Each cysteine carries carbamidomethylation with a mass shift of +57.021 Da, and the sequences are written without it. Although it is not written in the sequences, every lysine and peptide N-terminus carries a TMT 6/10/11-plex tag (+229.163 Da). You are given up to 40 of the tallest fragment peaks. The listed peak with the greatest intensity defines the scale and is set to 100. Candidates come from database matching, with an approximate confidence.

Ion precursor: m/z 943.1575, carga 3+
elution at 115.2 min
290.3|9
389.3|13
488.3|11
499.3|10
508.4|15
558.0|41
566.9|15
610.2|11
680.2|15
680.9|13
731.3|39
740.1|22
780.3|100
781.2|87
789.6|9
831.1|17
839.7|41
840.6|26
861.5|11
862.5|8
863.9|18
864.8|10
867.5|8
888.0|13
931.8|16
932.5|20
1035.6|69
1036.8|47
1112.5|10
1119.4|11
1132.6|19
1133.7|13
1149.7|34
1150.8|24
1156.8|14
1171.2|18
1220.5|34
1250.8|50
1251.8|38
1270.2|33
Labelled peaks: 290.3 y2 +DR, 389.3 y3 +V, 488.3 y4 +V, 1035.6 y9, 1149.7 y10 +N, 1250.8 y11 +T, 861.5 b7, 932.5 b8 +A, 1132.6 b10 +TV, 740.1 b14²⁺, 789.6 b15²⁺ +V, 1220.5 b23²⁺, 731.3 b14-H2O²⁺, 831.1 b16-H2O²⁺, 888.0 b17-H2O²⁺, 839.7 b16²⁺ or y16-H2O²⁺, 1133.7 b10 13C, 1150.8 y10 13C, 1251.8 y11 13C
Match: DAGTSTVATVSSATVTNPSTYVVVDR
Estimated probability: 90%
Mods: only the fixed ones
Elemental formula: C117[13C]4H200N31[15N]O45
Bond coverage: 10 of 25
Precursor neutral mass: 2826.451 Da
Stretches of unproven order: D1-V7, T9-V10, S11-T14, P18-V22, D25-R26

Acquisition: The sample was taken from Paratrimastix pyriformis. Protein cleavage by trypsin. Instrument: Orbitrap Fusion; fragmentation: CID. Fragment tolerance: 0.5 m/z.